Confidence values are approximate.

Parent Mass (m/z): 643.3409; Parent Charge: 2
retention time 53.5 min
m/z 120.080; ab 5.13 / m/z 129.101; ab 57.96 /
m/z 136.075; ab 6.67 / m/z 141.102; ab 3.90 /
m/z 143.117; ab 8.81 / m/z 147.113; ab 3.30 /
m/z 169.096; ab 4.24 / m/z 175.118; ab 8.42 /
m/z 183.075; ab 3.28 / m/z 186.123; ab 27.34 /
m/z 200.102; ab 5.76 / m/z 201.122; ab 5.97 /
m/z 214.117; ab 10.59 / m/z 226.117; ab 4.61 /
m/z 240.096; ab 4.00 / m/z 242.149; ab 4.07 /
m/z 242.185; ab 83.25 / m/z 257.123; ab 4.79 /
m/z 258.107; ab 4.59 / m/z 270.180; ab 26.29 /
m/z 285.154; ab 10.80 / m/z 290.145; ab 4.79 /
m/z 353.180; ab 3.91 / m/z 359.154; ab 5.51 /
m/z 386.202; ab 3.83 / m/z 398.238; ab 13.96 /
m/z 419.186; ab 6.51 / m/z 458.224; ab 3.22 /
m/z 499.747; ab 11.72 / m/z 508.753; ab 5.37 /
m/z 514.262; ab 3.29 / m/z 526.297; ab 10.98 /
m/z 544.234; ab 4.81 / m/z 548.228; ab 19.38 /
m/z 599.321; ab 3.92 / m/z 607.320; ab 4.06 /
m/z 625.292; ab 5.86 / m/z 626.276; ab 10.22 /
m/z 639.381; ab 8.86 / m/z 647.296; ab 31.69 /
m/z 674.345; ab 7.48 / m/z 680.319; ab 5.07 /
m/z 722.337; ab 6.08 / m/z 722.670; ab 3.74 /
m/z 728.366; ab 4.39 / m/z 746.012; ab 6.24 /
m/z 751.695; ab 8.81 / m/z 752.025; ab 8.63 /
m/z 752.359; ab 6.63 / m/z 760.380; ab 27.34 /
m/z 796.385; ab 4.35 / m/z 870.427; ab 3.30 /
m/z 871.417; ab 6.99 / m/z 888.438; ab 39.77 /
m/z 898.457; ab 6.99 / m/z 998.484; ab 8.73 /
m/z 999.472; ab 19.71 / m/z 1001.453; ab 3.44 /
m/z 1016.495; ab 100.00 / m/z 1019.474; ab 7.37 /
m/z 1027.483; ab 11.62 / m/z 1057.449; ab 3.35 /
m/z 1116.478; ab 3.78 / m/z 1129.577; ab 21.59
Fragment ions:
129.101 → a(1)
175.118 → y(1)
242.149 → internal LQ
242.185 → a(2)
257.123 → internal QQ
270.180 → b(2)
290.145 → y(2)
398.238 → b(3)
419.186 → y(3)
499.747 → y(8)-18^2+
508.753 → y(8)^2+
526.297 → b(4)
548.228 → y(4)
639.381 → b(5)
647.296 → y(5)
760.380 → y(6)
870.427 → y(7)-18
871.417 → y(7)-17
888.438 → y(7)
998.484 → y(8)-18
999.472 → y(8)-17
1016.495 → y(8)
1129.577 → y(9)
Sequence: [Carbamidomethyl]-VLQQLVEEDR (confidence 0.80)

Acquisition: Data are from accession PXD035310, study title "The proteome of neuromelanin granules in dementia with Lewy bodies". Species of origin: Homo sapiens. Peptides were produced with trypsin as the protease. Setup: Orbitrap Fusion Lumos, HCD.